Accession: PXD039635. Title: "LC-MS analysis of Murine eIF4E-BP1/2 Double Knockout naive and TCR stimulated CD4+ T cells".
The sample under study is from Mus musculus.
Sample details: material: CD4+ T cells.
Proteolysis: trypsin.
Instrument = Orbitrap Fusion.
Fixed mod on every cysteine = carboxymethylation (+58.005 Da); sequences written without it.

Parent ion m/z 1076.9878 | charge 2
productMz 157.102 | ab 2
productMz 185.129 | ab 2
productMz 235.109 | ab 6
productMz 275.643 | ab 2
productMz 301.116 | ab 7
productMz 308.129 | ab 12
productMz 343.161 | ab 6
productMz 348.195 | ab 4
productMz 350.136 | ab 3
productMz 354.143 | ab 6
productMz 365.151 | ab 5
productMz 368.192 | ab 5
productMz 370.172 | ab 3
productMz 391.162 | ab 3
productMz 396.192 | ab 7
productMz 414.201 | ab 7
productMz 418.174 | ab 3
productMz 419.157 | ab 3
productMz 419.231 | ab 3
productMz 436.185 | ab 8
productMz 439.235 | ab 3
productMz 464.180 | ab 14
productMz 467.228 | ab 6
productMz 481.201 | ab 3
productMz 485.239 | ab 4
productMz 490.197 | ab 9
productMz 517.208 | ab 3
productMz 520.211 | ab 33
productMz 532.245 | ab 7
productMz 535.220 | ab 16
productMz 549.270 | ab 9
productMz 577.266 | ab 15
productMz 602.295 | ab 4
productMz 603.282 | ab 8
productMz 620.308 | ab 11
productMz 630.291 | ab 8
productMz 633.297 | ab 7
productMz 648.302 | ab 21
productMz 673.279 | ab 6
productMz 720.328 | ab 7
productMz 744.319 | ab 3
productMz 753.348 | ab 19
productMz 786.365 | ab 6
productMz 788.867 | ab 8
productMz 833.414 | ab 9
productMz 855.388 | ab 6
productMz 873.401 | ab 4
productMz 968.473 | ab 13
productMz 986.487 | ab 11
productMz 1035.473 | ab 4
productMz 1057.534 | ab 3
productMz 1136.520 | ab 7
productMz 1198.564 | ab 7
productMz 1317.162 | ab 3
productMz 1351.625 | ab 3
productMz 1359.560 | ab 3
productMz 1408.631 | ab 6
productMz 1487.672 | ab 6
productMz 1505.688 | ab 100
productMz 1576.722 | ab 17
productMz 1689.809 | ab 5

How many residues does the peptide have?
The peptide is 21 residues long.

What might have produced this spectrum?
GGDYALAPGSQTSDLSLPDCK
Certainty: 98%
Could also be: none in contention

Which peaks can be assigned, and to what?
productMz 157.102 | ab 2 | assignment unassigned
productMz 185.129 | ab 2 | assignment internal AL
productMz 235.109 | ab 6 | assignment internal YA
productMz 275.643 | ab 2 | assignment unassigned
productMz 301.116 | ab 7 | assignment unassigned
productMz 308.129 | ab 12 | assignment y2
productMz 343.161 | ab 6 | assignment unassigned
productMz 348.195 | ab 4 | assignment internal YAL
productMz 350.136 | ab 3 | assignment internal DYA
productMz 354.143 | ab 6 | assignment unassigned
productMz 365.151 | ab 5 | assignment unassigned
productMz 368.192 | ab 5 | assignment unassigned
productMz 370.172 | ab 3 | assignment internal PGSQ
productMz 391.162 | ab 3 | assignment unassigned
productMz 396.192 | ab 7 | assignment unassigned
productMz 414.201 | ab 7 | assignment unassigned
productMz 418.174 | ab 3 | assignment unassigned
productMz 419.157 | ab 3 | assignment unassigned
productMz 419.231 | ab 3 | assignment internal YALA
productMz 436.185 | ab 8 | assignment a5
productMz 439.235 | ab 3 | assignment unassigned
productMz 464.180 | ab 14 | assignment b5
productMz 467.228 | ab 6 | assignment unassigned
productMz 481.201 | ab 3 | assignment unassigned
productMz 485.239 | ab 4 | assignment unassigned
productMz 490.197 | ab 9 | assignment unassigned
productMz 517.208 | ab 3 | assignment unassigned
productMz 520.211 | ab 33 | assignment y4
productMz 532.245 | ab 7 | assignment unassigned
productMz 535.220 | ab 16 | assignment unassigned
productMz 549.270 | ab 9 | assignment a6
productMz 577.266 | ab 15 | assignment b6
productMz 602.295 | ab 4 | assignment unassigned
productMz 603.282 | ab 8 | assignment unassigned
productMz 620.308 | ab 11 | assignment a7
productMz 630.291 | ab 8 | assignment b7-H2O
productMz 633.297 | ab 7 | assignment y5
productMz 648.302 | ab 21 | assignment b7
productMz 673.279 | ab 6 | assignment unassigned
productMz 720.328 | ab 7 | assignment y6
productMz 744.319 | ab 3 | assignment unassigned
productMz 753.348 | ab 19 | assignment y14^2+
productMz 786.365 | ab 6 | assignment unassigned
productMz 788.867 | ab 8 | assignment y15^2+
productMz 833.414 | ab 9 | assignment y7
productMz 855.388 | ab 6 | assignment unassigned
productMz 873.401 | ab 4 | assignment unassigned
productMz 968.473 | ab 13 | assignment unassigned
productMz 986.487 | ab 11 | assignment unassigned
productMz 1035.473 | ab 4 | assignment y9
productMz 1057.534 | ab 3 | assignment unassigned
productMz 1136.520 | ab 7 | assignment y10
productMz 1198.564 | ab 7 | assignment unassigned
productMz 1317.162 | ab 3 | assignment unassigned
productMz 1351.625 | ab 3 | assignment y12
productMz 1359.560 | ab 3 | assignment unassigned
productMz 1408.631 | ab 6 | assignment y13
productMz 1487.672 | ab 6 | assignment y14-H2O
productMz 1505.688 | ab 100 | assignment y14
productMz 1576.722 | ab 17 | assignment y15
productMz 1689.809 | ab 5 | assignment y16

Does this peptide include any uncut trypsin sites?
Count: 0.

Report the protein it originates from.
H-2 class I histocompatibility antigen, K-Q alpha chain (H2-K1, P14428), residues 298 to 318 (not unique: other genes encoding it, 2).

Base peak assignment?
Identity of m/z 1505.688: y14 - the last 14 residues (PGSQTSDLSLPDCK), charge 1+.

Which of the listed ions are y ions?
y2, y4, y5, y6, y7, y9, y10, y12, y13, y14, y15 and y16.